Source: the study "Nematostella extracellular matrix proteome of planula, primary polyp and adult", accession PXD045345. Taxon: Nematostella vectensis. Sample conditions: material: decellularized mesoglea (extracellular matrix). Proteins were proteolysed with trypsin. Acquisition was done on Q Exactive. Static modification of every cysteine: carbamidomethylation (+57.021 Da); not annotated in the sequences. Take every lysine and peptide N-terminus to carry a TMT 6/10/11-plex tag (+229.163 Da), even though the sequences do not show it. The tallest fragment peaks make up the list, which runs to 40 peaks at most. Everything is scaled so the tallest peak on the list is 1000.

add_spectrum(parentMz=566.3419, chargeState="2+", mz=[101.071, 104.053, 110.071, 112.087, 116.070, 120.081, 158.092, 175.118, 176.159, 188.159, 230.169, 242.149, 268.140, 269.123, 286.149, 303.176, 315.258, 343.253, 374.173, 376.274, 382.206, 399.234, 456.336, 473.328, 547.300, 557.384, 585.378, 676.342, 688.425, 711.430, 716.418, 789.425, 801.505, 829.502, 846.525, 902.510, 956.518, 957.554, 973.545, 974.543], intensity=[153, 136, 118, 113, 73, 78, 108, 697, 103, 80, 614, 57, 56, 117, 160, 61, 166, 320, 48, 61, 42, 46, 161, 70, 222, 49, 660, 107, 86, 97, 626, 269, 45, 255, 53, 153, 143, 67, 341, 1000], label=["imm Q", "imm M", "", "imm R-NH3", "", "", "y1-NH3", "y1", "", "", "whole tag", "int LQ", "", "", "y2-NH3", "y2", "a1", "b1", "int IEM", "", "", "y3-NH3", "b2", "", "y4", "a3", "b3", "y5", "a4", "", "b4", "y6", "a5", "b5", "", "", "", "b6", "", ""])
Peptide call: LIEMLQR
Confidence: 99%
Mods: only the fixed ones; Molecular formula: C47[13C]4H91N12[15N]O13S; Theoretical neutral mass: 1130.6685 Da; Precursor error: +0.7 ppm; Explained intensity: 67%; Cleavages seen: 6 of 6; Protein: Uncharacterized protein (NEMVEDRAFT_v1g78945, A7RES5); Organism: Nematostella vectensis; Measured neutral mass: 1130.669 Da